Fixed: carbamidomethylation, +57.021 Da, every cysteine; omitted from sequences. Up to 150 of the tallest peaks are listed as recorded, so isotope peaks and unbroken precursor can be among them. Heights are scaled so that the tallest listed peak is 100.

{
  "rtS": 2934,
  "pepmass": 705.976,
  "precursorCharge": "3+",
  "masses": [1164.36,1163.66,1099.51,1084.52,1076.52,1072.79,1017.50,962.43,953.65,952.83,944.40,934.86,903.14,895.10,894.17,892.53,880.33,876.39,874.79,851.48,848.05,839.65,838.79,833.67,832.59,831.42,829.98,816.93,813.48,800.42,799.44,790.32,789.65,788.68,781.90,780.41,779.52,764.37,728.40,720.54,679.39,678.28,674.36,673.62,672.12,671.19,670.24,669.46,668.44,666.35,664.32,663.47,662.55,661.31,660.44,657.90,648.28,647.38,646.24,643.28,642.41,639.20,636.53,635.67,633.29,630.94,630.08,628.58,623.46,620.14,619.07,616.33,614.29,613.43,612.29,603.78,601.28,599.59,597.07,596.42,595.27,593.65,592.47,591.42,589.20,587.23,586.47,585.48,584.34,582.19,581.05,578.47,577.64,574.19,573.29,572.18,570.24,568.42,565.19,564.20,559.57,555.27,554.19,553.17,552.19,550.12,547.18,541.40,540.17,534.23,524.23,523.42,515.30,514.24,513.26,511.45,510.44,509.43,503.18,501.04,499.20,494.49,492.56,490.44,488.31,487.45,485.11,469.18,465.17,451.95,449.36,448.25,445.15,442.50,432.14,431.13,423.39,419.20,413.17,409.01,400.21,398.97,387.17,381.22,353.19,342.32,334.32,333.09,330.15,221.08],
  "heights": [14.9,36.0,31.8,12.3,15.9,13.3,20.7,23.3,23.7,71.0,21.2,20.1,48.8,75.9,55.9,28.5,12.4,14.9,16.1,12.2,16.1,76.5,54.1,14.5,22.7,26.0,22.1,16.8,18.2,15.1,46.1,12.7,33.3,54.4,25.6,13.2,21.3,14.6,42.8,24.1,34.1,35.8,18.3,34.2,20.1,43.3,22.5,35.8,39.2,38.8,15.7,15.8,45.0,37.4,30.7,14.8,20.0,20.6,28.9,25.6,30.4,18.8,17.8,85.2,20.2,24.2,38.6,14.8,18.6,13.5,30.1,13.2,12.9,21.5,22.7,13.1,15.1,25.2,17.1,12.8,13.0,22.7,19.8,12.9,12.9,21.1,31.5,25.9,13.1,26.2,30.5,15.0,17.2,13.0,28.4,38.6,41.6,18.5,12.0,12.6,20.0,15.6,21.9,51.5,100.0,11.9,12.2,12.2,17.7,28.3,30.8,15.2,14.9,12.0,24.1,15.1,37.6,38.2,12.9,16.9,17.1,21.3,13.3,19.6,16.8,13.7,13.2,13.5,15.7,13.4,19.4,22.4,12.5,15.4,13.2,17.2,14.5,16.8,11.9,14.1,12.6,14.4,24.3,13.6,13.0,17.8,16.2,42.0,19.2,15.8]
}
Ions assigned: 333.09 y3 | 448.25 y4 | 831.42 y7 | 1017.50 y8 | 509.43 y8^2 | 788.68 y12^2 | 838.79 y13^2 | 903.14 y14^2 | 952.83 y15^2 | 635.67 y15^3 | 668.44 y16^3 | 678.28 b6 | 1099.51 b9 | 892.53 b14^2
What it could be: {"(+42.01)-AVVQTHCFNWMDHDGTR": 0.99}
Modified residues: acetylation on the N-terminus | Molecular formula: C90H130N28O28S2 | Matched intensity: 17% | Bond coverage: 10 of 16 | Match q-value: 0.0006 | Species: Trypanosoma cruzi | Measured neutral mass: 2114.906 Da

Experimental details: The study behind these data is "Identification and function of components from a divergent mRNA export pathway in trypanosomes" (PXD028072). Taxonomy: Trypanosoma cruzi Dm28c. Sample details: strain: Dm28c; genotype: wild type. Proteins were subjected to digestion with trypsin. Analysis was carried out on LTQ Orbitrap XL ETD. Low-resolution MS/MS; allow 0.5 m/z on fragment masses.